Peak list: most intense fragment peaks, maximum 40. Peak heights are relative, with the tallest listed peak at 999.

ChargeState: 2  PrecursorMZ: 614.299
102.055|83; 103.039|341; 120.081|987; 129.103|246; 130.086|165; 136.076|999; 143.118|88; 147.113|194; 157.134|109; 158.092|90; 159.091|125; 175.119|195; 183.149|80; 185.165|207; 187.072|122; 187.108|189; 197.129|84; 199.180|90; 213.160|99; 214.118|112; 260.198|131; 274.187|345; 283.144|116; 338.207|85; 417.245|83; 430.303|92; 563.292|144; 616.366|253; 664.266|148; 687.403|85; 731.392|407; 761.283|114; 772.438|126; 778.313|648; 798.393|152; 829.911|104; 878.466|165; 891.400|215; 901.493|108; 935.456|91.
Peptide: EGYFDGEGLLK, 99%
Modified residues: none; Chemical formula: C56H82N12O19; Intensity explained: 47%; Bonds covered: 7 of 10; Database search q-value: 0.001; Taxon: Trypanosoma brucei
Interpreted peaks:
mz,ion
147.113,y_1
260.198,y_2
430.303,y_4
616.366,y_6
731.392,y_7
878.466,y_8
187.072,b_2
129.103,y_1-H2O
130.086,y_1-NH3
102.055,a_1
120.081,immonium F
136.076,immonium Y

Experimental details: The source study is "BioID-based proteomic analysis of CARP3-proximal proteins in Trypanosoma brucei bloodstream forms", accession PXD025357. Sample origin: Trypanosoma brucei. Sample details: material: cells; time: bloodstream form. The proteins were cleaved with trypsin. The measurements were made on Q Exactive. The peak lists were processed by MaxQuant, which moves fragments of known charge to their 1+ m/z.